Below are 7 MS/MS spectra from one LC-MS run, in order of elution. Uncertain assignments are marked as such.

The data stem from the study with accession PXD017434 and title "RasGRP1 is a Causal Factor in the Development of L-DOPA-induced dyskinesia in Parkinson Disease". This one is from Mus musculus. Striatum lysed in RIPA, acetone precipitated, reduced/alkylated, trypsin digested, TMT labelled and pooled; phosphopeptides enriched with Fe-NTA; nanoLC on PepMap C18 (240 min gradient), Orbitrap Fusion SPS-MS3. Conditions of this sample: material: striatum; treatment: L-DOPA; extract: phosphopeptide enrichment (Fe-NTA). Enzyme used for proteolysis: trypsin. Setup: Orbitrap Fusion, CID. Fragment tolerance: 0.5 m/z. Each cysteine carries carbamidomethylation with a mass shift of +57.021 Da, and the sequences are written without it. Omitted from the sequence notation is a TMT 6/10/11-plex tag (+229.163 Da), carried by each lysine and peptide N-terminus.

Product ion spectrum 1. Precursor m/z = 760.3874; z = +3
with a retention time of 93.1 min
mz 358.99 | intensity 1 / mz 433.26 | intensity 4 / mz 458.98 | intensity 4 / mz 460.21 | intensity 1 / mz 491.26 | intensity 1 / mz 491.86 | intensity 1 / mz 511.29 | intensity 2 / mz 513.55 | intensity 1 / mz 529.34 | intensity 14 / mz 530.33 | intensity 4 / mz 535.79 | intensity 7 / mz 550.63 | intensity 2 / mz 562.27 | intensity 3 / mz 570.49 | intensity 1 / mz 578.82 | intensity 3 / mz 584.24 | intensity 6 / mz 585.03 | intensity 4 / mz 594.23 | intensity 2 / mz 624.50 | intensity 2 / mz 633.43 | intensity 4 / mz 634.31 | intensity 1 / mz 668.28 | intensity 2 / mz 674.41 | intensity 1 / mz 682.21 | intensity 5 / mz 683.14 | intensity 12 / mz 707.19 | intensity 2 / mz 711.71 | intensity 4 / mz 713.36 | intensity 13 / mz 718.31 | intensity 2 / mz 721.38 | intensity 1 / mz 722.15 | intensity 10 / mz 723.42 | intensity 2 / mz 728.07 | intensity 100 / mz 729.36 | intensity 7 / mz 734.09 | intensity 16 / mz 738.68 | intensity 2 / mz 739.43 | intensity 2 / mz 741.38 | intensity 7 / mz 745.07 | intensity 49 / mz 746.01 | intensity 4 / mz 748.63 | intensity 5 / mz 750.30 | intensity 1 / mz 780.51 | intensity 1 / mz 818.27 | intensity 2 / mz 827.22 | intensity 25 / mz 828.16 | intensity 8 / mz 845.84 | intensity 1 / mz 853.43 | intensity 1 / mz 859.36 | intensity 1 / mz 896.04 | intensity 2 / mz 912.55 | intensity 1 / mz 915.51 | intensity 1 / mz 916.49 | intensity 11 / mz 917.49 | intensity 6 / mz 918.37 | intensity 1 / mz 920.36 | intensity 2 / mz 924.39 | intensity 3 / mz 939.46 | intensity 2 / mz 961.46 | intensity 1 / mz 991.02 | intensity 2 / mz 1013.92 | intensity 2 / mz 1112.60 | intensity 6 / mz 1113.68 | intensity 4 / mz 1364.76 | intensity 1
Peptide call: ETS[+79.9663]PTRGEPVPAWEGK
Match confidence: probable, 90%
Other possibilities: ETSPT[+79.9663]RGEPVPAWEGK [unlikely, 10%]
The site of the modification is ambiguous.
Calculated monoisotopic mass: 2278.1401 Da
Matched peaks, taking the likeliest candidate: 827.22 y13++ | 529.34 b3-H3PO4 | 916.49 y6 | 722.15 b11-H2O++ | 917.49 y6 iso1 | 1112.60 y8 | 633.43 b10-H3PO4++ | 530.33 b3-H3PO4 iso1 | 1113.68 y8 iso1 | 458.98 y6++ | 433.26 y2 | 562.27 y3

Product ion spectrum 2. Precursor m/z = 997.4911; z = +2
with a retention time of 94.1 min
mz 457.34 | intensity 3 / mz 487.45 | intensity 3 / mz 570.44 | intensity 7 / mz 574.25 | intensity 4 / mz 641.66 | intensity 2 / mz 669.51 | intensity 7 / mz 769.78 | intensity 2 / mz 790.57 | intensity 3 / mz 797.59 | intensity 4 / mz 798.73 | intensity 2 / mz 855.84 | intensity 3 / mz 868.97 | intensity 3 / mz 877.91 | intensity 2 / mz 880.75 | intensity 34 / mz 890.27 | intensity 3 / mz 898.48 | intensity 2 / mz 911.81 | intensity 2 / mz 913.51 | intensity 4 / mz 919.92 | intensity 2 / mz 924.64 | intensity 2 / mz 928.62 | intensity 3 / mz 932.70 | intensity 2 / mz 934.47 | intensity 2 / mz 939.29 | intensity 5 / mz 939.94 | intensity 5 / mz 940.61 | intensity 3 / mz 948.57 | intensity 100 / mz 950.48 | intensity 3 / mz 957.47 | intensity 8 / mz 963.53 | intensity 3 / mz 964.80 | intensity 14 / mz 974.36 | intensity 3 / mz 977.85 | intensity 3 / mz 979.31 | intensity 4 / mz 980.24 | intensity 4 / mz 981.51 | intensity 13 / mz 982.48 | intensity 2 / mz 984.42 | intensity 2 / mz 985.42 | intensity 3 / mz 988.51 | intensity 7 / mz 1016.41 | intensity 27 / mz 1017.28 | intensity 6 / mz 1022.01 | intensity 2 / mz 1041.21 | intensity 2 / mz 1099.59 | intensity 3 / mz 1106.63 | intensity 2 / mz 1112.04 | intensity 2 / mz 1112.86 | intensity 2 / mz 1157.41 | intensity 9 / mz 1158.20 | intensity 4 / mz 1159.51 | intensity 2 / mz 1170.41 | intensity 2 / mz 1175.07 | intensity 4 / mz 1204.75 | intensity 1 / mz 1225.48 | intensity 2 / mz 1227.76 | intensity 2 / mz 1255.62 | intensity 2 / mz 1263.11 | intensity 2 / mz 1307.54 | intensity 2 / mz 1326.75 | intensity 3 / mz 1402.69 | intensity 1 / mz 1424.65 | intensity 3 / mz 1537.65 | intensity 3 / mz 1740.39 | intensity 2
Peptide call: NILVQT[+79.9663]PESESPQSR
Match confidence: confident, 98%
Calculated monoisotopic mass: 1992.9720 Da
Matched peaks: 948.57 precursor-H3PO4++ | 880.75 b6-H3PO4 | 1016.41 y9 | 988.51 precursor-H2O++ | 669.51 b4 | 570.44 b3 | 1017.28 y9 iso1 | 797.59 b5 | 574.25 y5 | 1099.59 y10-H3PO4 | 1326.75 y12-H3PO4 | 457.34 b2 | 487.45 y4 | 1537.65 y13 | 1424.65 y12 | 950.48 a6 | 1106.63 b8-H3PO4 | 1307.54 y11-H2O | 798.73 b5 iso1 | 1204.75 b8 | 1402.69 b10-H2O

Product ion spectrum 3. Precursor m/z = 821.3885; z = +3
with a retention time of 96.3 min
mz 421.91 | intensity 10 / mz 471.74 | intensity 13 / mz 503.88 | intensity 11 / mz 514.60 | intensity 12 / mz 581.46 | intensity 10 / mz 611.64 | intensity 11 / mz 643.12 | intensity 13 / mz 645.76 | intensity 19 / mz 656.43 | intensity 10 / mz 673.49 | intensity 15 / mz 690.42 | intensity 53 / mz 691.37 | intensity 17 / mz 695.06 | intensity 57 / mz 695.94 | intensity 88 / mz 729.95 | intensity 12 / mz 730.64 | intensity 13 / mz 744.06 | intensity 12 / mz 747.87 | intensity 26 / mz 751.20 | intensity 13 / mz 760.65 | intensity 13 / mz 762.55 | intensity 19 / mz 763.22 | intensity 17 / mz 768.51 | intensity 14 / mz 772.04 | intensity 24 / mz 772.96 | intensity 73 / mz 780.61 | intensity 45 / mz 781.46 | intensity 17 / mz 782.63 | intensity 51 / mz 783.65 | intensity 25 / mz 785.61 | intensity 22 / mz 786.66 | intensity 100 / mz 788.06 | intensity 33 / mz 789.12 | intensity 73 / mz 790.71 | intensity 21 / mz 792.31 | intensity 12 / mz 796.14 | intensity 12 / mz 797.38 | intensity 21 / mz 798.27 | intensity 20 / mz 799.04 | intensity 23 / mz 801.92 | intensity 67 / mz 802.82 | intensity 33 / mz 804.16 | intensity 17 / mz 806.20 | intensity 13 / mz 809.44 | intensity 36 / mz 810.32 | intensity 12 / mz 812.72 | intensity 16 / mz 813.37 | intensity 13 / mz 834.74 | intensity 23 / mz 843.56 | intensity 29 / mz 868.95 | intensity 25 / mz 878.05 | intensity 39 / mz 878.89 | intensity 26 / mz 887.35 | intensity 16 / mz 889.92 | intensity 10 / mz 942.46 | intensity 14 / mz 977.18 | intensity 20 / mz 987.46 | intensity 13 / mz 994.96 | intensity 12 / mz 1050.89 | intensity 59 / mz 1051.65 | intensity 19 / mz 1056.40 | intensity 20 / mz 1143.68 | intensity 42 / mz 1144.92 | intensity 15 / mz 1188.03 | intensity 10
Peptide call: KPASVS[+79.9663]PTT[+79.9663]PTSPTEGEAS
Match confidence: possible, 40%
Other possibilities: KPASVS[+79.9663]PT[+79.9663]TPTSPTEGEAS [unlikely, 10%]; KPASVSPT[+79.9663]T[+79.9663]PTSPTEGEAS [unlikely, 10%]; KPAS[+79.9663]VS[+79.9663]PTTPTSPTEGEAS [unlikely, 5%]
The site of the modification is ambiguous.
Matched peaks, taking the likeliest candidate: 789.12 precursor-H3PO4+++ | 1050.89 b15++ | 690.42 y7 | 1143.68 b17++ | 878.05 b12-H2O++ or y9 | 843.56 b11++ | 691.37 y7 iso1 | 744.06 b10-H3PO4++ | 421.91 b4++ | 656.43 a2

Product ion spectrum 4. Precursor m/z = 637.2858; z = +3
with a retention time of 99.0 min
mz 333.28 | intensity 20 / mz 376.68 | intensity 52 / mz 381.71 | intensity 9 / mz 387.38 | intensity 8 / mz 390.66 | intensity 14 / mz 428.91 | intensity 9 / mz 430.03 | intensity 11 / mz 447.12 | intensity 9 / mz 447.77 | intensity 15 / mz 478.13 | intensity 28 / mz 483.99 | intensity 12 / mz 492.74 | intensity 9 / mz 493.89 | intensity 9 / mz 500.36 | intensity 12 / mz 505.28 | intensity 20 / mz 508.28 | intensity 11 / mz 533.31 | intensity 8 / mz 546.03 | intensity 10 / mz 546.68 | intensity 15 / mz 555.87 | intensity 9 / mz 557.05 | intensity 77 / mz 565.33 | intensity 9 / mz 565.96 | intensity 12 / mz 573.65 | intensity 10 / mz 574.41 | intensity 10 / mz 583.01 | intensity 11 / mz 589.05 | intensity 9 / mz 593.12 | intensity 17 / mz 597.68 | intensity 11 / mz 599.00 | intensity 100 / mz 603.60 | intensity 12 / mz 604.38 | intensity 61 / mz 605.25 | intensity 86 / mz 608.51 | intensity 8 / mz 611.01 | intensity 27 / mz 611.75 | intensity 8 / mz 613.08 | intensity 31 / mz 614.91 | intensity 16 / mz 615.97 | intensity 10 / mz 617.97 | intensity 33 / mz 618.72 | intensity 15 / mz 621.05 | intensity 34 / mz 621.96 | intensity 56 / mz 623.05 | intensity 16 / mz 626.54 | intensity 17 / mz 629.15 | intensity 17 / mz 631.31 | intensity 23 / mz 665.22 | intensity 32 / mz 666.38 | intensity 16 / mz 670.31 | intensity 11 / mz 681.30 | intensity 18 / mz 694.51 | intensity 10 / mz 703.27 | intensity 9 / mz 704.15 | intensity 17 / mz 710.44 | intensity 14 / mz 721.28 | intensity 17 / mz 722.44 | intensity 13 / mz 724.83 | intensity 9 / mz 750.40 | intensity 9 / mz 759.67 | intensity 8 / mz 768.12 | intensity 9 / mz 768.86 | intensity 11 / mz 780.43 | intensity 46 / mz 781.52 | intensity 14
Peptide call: SAPS[+79.9663]S[+79.9663]PTLDCEK
Match confidence: possible, 40%
Other possibilities: S[+79.9663]APSS[+79.9663]PTLDCEK [possible, 40%]; S[+79.9663]APS[+79.9663]SPTLDCEK [unlikely, 10%]; SAPSS[+79.9663]PT[+79.9663]LDCEK [unlikely, 10%]
The site of the modification is ambiguous.
Matched peaks, taking the likeliest candidate: 780.43 y4 | 665.22 y3 | 505.28 y2 | 721.28 b5-H3PO4 | 666.38 y3 iso1 | 781.52 y4 iso1 | 565.96 b8++ | 703.27 b10++

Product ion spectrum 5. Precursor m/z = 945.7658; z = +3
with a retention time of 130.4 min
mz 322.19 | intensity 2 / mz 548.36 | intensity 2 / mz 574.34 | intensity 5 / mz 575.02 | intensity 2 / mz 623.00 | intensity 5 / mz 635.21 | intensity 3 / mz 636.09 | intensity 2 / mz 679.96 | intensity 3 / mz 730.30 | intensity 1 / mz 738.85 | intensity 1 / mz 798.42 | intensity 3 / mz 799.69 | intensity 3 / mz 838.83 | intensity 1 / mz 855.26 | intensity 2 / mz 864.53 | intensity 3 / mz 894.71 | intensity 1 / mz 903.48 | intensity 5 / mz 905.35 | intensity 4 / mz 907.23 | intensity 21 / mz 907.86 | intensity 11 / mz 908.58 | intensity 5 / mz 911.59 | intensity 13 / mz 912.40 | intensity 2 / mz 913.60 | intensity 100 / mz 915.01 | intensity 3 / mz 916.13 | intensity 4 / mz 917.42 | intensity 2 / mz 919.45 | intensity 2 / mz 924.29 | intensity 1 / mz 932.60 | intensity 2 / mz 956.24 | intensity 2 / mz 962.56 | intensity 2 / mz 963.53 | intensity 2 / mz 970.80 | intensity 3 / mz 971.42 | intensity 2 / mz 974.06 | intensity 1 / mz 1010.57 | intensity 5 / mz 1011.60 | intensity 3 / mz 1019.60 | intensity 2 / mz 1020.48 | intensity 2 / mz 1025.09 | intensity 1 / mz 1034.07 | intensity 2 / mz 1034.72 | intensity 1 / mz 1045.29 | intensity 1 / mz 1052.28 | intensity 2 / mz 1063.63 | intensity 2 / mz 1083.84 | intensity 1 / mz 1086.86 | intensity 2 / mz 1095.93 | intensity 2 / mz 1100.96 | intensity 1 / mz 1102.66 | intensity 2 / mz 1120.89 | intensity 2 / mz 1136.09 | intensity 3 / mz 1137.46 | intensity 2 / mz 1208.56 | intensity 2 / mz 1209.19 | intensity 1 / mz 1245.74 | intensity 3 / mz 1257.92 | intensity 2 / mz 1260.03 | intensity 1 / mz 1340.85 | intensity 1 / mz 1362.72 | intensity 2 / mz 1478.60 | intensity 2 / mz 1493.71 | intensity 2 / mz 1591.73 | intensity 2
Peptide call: NVTESSSFS[+79.9663]GGDNPHVLYSPEFR
Match confidence: unlikely, 35%
Other possibilities: NVTESS[+79.9663]SFSGGDNPHVLYSPEFR [unlikely, 15%]; NVTES[+79.9663]SSFSGGDNPHVLYSPEFR [unlikely, 15%]; NVTESSS[+79.9663]FSGGDNPHVLYSPEFR [unlikely, 15%]
The site of the modification is ambiguous.
Matched peaks, taking the likeliest candidate: 911.59 y7 | 574.34 y9++ | 1010.57 y8 | 623.00 y10++ | 635.21 y5 | 864.53 b15-H3PO4++ | 1011.60 y8 iso1 | 679.96 y11++ | 798.42 y6 | 970.80 b17-H3PO4++ | 917.42 b7-NH3 | 1493.71 b13-H3PO4 | 322.19 y2 | 1052.28 b18-H3PO4++ | 1591.73 b13 | 1019.60 b17++ | 548.36 y4 | 1208.56 b21-H3PO4++ | 912.40 y7 iso1 | 636.09 y5 iso1

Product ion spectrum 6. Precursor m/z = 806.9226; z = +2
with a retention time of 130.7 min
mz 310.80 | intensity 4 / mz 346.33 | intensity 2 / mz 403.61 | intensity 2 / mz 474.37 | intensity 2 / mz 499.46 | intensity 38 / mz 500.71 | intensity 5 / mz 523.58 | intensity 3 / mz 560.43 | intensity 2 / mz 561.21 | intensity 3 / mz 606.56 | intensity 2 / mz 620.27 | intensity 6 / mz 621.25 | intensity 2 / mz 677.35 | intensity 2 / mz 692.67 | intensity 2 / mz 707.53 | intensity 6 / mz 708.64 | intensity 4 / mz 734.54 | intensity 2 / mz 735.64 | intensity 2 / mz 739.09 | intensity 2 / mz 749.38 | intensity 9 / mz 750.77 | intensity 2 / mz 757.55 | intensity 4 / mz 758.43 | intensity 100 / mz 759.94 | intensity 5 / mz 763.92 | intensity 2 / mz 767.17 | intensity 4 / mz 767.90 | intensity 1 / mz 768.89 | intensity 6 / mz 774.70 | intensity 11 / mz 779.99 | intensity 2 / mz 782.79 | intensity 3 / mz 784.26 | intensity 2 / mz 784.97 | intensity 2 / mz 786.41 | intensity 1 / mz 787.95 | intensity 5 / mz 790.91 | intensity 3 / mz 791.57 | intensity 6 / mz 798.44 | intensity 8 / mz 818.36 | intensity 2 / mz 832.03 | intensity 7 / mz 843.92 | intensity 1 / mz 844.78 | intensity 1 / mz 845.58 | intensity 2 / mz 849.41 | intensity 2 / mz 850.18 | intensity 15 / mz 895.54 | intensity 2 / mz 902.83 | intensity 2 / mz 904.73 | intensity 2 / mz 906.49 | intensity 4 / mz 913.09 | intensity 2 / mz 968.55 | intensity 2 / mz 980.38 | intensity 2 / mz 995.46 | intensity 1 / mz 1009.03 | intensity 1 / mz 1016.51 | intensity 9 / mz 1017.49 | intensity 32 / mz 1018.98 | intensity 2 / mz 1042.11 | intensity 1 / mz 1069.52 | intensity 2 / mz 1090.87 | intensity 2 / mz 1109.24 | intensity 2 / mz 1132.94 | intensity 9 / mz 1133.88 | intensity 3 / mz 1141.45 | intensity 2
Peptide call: unassigned

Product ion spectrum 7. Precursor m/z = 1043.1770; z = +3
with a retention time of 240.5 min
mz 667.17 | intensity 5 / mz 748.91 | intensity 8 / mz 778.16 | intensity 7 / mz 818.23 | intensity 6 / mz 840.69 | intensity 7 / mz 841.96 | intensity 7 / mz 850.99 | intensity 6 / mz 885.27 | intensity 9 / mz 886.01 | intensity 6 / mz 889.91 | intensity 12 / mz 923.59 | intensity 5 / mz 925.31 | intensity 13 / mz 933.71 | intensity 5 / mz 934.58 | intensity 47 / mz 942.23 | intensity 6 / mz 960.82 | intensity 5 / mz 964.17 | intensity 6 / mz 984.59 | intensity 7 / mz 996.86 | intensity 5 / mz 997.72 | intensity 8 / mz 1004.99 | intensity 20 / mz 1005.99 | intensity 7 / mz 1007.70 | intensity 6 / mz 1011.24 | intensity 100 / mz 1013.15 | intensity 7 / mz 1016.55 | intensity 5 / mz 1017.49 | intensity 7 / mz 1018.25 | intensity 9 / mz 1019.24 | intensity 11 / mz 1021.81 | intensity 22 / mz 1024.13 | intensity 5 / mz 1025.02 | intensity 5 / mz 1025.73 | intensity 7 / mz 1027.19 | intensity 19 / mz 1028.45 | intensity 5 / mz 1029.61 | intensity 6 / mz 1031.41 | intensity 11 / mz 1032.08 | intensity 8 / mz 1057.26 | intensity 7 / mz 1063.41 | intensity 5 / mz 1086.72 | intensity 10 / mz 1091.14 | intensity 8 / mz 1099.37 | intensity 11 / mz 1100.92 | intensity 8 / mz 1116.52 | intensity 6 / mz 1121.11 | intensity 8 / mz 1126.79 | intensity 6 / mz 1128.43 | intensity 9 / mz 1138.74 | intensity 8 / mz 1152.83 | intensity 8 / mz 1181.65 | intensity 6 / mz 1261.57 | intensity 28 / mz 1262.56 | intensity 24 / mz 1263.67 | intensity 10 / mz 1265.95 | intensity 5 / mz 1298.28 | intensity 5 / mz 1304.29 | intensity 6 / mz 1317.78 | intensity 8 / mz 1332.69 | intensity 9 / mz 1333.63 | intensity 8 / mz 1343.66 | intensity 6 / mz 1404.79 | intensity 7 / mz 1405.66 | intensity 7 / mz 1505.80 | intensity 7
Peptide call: no peptide assigned